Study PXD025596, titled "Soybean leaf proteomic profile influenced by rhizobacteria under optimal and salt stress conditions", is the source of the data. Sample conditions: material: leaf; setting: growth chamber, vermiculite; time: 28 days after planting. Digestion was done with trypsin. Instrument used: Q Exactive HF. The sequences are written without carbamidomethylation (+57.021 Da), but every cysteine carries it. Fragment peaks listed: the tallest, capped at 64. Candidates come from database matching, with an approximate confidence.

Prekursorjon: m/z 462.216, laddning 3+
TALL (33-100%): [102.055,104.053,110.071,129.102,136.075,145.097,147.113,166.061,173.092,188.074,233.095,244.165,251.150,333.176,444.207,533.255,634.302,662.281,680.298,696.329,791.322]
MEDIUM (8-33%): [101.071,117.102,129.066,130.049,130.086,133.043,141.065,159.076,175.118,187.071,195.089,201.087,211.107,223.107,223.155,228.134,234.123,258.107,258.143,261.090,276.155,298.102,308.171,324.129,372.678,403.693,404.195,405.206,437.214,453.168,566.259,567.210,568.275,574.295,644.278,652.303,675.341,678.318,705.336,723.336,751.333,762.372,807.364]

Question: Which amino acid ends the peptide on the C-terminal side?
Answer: The residue is lysine (K).

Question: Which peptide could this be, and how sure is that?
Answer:
1. IHGEEGGATAEGEK (prob. 0.99)

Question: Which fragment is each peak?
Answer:
GA-CO internal: 101.071
imm. E: 102.055
imm. H: 110.071
GA internal: 129.066
y1-H2O: 129.102
y1-NH3: 130.086
AT-CO internal: 145.097
y1: 147.113
GE-CO internal: 159.076
AT internal: 173.092
GE internal: 187.071
HG internal: 195.089
AE internal: 201.087
a2: 223.155
b2: 251.150
AEG internal: 258.107
y2-H2O: 258.143
y2: 276.155
b3: 308.171
HGE internal: 324.129
y3: 333.176
y8-H2O++: 372.678
b4: 437.214
y4-H2O: 444.207
y5: 533.255
b5: 566.259
y6: 634.302
a7: 652.303
b7-H2O: 662.281
b7: 680.298
y7: 705.336
a8: 723.336
b8: 751.333